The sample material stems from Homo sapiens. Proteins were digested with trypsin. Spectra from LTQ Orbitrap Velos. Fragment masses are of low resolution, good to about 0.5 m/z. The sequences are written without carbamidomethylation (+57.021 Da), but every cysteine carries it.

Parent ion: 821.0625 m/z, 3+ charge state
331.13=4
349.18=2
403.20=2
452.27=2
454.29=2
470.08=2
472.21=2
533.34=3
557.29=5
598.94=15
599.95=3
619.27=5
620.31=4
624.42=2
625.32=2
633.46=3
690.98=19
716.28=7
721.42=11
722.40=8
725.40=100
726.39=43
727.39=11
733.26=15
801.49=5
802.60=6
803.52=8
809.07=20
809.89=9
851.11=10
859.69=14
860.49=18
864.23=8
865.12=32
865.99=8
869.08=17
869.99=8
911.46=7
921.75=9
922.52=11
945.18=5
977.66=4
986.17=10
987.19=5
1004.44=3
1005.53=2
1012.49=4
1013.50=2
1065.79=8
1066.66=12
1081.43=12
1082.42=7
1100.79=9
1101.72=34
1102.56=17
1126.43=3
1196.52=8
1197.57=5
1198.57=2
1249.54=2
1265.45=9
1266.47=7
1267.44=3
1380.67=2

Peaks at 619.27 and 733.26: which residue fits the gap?
The step is 113.99; asparagine (N) has residue mass 114.04 and matches it.

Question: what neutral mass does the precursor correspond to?
From (m/z − 1.00728) × 3 we get 2460.166 Da.

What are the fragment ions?
- b3, 331.13
- y5, 557.29
- y12²⁺, 598.94
- b5, 619.27
- y14²⁺, 690.98
- y7, 725.40
- y7+i, 726.39
- b6, 733.26
- y17²⁺, 865.12
- b16²⁺, 869.08
- y9, 911.46
- y18²⁺, 921.75
- b8, 945.18
- y19²⁺, 986.17
- y10, 1012.49
- y10+i, 1013.50
- y20²⁺, 1065.79
- b9, 1081.43
- b9+i, 1082.42
- y21²⁺, 1101.72
- y12, 1196.52
- y12+i, 1197.57
- b11, 1265.45
- b11+i, 1266.47
- y14, 1380.67

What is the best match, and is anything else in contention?
CVACQNPDK(+8.01)PSPSTSVPAPASFK(+8.01), probability 0.99

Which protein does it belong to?
E3 SUMO-protein ligase RanBP2 (RANBP2, P49792), residues 1563 to 1585.

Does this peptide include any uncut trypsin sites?
No, none.

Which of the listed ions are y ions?
y5, y7, y9, y10, y12, y14, y17, y18, y19, y20 and y21.